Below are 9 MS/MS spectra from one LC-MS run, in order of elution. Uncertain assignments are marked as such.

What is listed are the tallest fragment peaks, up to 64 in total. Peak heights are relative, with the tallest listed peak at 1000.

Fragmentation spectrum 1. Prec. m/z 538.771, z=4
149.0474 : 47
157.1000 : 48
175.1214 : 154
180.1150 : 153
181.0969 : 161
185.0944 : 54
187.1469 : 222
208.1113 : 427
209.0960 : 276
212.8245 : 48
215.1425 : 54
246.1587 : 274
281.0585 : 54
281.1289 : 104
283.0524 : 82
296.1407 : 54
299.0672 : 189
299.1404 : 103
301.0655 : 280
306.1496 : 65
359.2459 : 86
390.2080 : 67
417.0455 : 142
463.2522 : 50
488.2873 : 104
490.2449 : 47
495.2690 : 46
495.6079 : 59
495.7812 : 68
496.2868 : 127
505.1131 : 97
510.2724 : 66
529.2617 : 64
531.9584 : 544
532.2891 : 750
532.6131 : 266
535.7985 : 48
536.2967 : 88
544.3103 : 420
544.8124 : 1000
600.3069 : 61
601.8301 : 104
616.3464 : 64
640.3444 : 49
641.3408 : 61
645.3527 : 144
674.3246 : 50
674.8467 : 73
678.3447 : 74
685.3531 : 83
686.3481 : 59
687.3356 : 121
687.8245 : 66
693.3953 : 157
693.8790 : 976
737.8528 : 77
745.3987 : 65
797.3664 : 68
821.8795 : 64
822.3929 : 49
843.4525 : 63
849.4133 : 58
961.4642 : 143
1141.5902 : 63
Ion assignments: 175.1214 = y1 | 359.2459 = y3 | 488.2873 = y4 | 616.3464 = y6 | 745.3987 = y7 | 961.4642 = y9 | 687.3356 = y13^2 | 737.8528 = y14^2 | 821.8795 = y16^2 | 215.1425 = b2 | 510.2724 = b5 | 678.3447 = b7 | 390.2080 = b8^2 | 797.3664 = b16^2 | 187.1469 = a2
Top hit: TLAHSPATSSTHSEEGAEAIR (high)
PTMs: none
Source protein: AP-5 complex subunit zeta-1 (AP5Z1, O43299)

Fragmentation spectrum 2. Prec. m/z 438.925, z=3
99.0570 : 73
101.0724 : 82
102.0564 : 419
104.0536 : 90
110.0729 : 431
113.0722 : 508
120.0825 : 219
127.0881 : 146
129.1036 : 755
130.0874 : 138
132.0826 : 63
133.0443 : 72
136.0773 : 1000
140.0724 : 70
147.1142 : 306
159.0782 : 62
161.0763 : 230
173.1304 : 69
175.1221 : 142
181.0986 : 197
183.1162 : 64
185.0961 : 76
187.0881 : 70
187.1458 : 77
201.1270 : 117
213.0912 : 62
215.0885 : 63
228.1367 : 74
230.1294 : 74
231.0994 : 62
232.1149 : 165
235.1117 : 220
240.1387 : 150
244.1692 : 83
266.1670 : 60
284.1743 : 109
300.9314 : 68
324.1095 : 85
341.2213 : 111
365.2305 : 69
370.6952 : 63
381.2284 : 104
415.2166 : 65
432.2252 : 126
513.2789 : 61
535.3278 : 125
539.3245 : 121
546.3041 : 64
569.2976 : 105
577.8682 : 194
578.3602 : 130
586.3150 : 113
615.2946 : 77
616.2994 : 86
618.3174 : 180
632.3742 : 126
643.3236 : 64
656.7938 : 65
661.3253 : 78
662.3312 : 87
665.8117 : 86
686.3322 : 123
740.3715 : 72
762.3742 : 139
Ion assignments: 147.1142 = y1 | 244.1692 = y2 | 341.2213 = y3 | 535.3278 = y5 | 632.3742 = y6 | 586.3150 = b5 | 129.1036 = y1-H2O | 130.0874 = y1-NH3 | 569.2976 = b5-NH3 | 101.0724 = immonium Q | 102.0564 = immonium E
Top hit: SKQELPPPPPPK (high)
PTMs: none
Source protein: Utrophin (UTRN, P46939)

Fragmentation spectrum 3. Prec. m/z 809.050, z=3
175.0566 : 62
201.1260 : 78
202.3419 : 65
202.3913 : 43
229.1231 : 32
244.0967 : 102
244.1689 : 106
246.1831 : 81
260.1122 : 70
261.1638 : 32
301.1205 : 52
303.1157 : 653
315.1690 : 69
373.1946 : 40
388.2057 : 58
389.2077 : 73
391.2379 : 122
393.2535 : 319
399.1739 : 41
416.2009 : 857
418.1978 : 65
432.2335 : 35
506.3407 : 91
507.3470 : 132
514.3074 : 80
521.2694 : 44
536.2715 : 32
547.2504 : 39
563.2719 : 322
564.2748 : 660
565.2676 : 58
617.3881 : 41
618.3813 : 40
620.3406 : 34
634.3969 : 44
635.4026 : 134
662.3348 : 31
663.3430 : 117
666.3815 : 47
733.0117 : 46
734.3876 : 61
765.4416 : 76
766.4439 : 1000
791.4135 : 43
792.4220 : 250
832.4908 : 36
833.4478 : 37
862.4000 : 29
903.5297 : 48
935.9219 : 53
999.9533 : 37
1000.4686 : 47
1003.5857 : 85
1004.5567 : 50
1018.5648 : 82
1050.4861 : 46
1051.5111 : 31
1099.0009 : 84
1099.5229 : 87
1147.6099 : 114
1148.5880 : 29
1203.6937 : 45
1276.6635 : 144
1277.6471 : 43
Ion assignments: 862.4000 = y14^2 | 935.9219 = y15^2 | 999.9533 = y16^2 | 1050.4861 = y17^2 | 1099.0009 = y18^2 | 201.1260 = a2
Top hit: EVPTQFLDRDEEEEDADFLK (high)
PTMs: none
Source protein: Probable ATP-dependent RNA helicase DDX10 (DDX10, Q13206)

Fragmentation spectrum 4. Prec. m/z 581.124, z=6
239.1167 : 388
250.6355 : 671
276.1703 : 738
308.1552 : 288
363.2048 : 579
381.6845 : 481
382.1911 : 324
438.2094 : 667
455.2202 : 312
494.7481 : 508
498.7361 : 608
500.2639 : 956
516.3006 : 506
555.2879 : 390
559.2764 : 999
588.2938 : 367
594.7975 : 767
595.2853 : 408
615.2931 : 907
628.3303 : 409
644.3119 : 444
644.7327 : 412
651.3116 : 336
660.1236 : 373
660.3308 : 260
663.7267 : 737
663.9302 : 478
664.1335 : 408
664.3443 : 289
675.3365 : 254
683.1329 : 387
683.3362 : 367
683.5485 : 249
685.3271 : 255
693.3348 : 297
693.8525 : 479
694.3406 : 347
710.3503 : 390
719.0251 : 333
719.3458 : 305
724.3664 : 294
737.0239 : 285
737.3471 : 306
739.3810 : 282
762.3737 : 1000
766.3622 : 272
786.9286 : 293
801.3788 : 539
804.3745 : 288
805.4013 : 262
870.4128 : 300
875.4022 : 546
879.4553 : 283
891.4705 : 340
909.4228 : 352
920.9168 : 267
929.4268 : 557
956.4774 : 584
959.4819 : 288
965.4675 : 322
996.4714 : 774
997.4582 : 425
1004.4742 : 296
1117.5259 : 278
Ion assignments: 276.1703 = y2 | 363.2048 = y3 | 500.2639 = y4 | 250.6355 = y4^2 | 615.2931 = y5 | 308.1552 = y5^2 | 762.3737 = y6 | 381.6845 = y6^2 | 909.4228 = y7 | 455.2202 = y7^2 | 996.4714 = y8 | 498.7361 = y8^2 | 555.2879 = y9^2 | 693.3348 = y11^2 | 801.3788 = y13^2 | 1004.4742 = b9 | 956.4774 = b24^3
Top hit: APPHELTEEEKQQILHSEEFLSFFDHSTR (high)
PTMs: none
Source protein: Cytoplasmic dynein 1 intermediate chain 2 (DYNC1I2, Q13409)

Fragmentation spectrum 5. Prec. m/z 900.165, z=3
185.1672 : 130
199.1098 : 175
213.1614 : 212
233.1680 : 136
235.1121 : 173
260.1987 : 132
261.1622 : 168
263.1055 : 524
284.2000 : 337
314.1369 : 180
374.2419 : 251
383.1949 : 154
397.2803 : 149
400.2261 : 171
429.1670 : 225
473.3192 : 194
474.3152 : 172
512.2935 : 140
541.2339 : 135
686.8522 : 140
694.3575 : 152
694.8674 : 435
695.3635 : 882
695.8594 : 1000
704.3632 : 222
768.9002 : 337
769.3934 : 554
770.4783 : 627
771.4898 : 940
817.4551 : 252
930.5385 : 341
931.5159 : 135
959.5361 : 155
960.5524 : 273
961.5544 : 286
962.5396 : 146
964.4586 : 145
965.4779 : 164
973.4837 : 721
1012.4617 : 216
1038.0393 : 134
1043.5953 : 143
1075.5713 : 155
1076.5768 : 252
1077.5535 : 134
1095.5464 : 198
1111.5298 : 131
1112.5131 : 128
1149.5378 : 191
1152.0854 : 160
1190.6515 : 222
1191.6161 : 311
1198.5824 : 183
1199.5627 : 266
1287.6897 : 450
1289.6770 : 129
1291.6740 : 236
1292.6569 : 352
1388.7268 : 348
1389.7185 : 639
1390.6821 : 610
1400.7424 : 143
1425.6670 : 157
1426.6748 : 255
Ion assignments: 383.1949 = y6^2 | 1012.4617 = y8 | 973.4837 = y16^2 | 213.1614 = b2 | 284.2000 = b3 | 397.2803 = b4 | 964.4586 = y16-H2O^2 | 1291.6740 = y22-NH3^2 | 185.1672 = a2
Top hit: VLALLDKPPFLTQLHSC[+57.0215]FQTVDR (high)
PTMs: carbamidomethylation on C17
Source protein: Protein kinase C alpha type (PRKCA, P17252)

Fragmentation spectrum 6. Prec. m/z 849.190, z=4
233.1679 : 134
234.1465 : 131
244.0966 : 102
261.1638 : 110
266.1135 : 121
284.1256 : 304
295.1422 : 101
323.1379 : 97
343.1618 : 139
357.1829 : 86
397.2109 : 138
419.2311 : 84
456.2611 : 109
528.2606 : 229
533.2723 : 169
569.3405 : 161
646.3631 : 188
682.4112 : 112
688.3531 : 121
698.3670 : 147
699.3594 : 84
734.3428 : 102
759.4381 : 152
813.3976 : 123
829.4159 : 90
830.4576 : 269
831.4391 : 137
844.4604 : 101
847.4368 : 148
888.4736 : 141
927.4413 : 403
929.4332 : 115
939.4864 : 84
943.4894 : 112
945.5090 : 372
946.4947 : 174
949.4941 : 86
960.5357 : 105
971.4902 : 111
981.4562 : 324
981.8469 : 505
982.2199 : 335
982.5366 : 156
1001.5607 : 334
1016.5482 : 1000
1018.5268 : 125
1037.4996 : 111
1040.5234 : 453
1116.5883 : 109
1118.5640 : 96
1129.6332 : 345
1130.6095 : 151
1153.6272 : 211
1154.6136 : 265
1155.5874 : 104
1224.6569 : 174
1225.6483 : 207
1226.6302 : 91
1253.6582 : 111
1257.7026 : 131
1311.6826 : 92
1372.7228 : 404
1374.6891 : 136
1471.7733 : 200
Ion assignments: 1001.5607 = y10 | 1116.5883 = y11 | 1253.6582 = y12 | 1471.7733 = y27^2 | 266.1135 = b3 | 323.1379 = b4 | 295.1422 = a4
Top hit: [-17.0265]-QGPGEPPPRPDLDPELYLSVHDPAGALQAAFR (low)

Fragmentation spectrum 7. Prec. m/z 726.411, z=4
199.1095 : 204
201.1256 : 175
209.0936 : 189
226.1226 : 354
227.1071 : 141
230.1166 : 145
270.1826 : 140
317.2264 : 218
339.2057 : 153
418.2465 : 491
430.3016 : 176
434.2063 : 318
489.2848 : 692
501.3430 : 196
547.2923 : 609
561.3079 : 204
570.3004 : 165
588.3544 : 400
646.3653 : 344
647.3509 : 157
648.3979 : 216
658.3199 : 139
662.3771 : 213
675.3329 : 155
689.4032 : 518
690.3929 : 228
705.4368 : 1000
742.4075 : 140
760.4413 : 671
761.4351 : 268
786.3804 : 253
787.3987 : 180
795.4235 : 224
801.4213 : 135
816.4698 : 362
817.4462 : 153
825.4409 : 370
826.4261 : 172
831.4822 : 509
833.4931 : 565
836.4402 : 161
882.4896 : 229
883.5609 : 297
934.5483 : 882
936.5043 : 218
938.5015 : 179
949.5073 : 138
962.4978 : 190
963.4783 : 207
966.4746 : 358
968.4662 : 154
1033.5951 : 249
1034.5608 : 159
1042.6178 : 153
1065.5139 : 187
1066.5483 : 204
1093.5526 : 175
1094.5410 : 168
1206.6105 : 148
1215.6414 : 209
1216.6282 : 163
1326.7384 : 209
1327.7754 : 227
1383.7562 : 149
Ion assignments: 317.2264 = y3 | 430.3016 = y4 | 501.3430 = y5 | 648.3979 = y6 | 705.4368 = y7 | 833.4931 = y8 | 934.5483 = y9 | 1033.5951 = y10 | 836.4402 = y17^2 | 690.3929 = y20^3 | 227.1071 = b2 | 742.4075 = y15-H2O^2 | 209.0936 = b2-H2O | 434.2063 = b4-H2O | 547.2923 = b5-H2O | 646.3653 = b6-H2O | 647.3509 = b6-NH3 | 760.4413 = b7-NH3 | 816.4698 = b8-H2O | 817.4462 = b8-NH3 | 1326.7384 = b12-H2O | 1327.7754 = b12-NH3 | 1383.7562 = b13-H2O | 199.1095 = a2 | 339.2057 = internal PQL
Top hit: EPPQLVLGLHFLGPNAGEVTQGFALGIK (high)
PTMs: none
Source protein: Thioredoxin reductase 2, mitochondrial (TXNRD2, Q9NNW7)
Further peaks fit a co-eluting peptide: GLVSTLQSATEQMAATVAGSVR (3+, m/z 726.39): 270.1826 = b3 | 418.2465 = y4 | 489.2848 = y5 | 588.3544 = y6 | 689.4032 = y7

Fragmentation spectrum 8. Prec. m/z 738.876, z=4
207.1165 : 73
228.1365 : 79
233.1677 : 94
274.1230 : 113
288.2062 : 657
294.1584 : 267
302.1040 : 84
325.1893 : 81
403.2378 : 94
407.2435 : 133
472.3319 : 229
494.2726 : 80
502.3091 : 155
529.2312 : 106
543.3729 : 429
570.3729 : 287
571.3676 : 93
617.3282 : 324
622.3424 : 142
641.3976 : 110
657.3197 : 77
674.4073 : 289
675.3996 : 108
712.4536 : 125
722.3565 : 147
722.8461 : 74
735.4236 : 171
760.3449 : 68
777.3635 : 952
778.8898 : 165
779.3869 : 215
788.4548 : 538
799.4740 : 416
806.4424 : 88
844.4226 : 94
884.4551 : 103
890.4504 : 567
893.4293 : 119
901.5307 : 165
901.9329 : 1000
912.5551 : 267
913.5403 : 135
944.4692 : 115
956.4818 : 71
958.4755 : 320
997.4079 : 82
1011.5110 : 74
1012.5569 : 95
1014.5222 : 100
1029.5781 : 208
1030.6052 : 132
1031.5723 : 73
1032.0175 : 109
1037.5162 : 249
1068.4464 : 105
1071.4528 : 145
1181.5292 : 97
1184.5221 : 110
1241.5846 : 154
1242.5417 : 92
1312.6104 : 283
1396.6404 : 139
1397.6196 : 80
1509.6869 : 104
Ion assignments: 288.2062 = y2 | 403.2378 = y3 | 502.3091 = y4 | 617.3282 = y5 | 777.3635 = y6 | 890.4504 = y7 | 1037.5162 = y8 | 1396.6404 = y11 | 294.1584 = b3 | 407.2435 = b4 | 494.2726 = b5 | 622.3424 = b6 | 735.4236 = b7 | 806.4424 = b8 | 722.3565 = b14^2 | 778.8898 = b15^2 | 844.4226 = b16^2 | 901.9329 = b17^2 | 958.4755 = b18^2 | 1032.0175 = b19^2 | 779.3869 = b21^3 | 760.3449 = y6-NH3 | 788.4548 = b8-H2O | 893.4293 = b17-NH3^2 | 274.1230 = internal LC[+57.0215]
Top hit: GHVISQIAQEAGHDLMDIFLC[+57.0215]DVDIR (very high)
PTMs: carbamidomethylation on C21
Source protein: GTPase Era, mitochondrial (ERAL1, O75616)

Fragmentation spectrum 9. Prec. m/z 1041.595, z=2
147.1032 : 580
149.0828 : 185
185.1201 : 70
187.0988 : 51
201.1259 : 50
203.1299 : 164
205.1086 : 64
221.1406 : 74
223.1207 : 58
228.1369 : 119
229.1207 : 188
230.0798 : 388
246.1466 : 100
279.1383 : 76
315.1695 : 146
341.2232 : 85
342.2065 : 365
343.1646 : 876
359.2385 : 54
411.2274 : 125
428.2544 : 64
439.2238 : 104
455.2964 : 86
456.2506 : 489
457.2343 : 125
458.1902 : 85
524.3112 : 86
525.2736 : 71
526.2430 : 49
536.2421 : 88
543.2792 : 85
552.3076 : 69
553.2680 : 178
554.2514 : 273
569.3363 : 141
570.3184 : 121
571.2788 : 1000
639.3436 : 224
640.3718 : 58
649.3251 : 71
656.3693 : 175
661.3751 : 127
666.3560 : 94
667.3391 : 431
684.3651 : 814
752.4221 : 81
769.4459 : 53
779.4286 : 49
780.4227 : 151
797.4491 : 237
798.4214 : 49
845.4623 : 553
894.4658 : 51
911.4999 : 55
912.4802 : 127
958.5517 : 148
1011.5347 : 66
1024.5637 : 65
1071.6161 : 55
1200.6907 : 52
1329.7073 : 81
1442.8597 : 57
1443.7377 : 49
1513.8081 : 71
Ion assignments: 661.3751 = y6 | 845.4623 = y8 | 958.5517 = y9 | 1071.6161 = y10 | 1200.6907 = y11 | 1329.7073 = y12 | 229.1207 = b2 | 342.2065 = b3 | 569.3363 = b5 | 640.3718 = b6 | 1011.5347 = b9 | 552.3076 = b5-NH3 | 201.1259 = a2
Top hit: EVLVQALEELLPSPNFGVK (high)
PTMs: none
Source protein: Hepatocyte nuclear factor 1-beta (HNF1B, P35680)

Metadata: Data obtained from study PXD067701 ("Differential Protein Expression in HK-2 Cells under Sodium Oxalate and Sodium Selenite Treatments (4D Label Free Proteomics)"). Biological source: Homo sapiens. Conditions of this sample: strain: HK-2; material: cells; treatment: sodium oxalate. Proteins were proteolysed with trypsin. MS2 spectra: HCD, acquired on Q Exactive.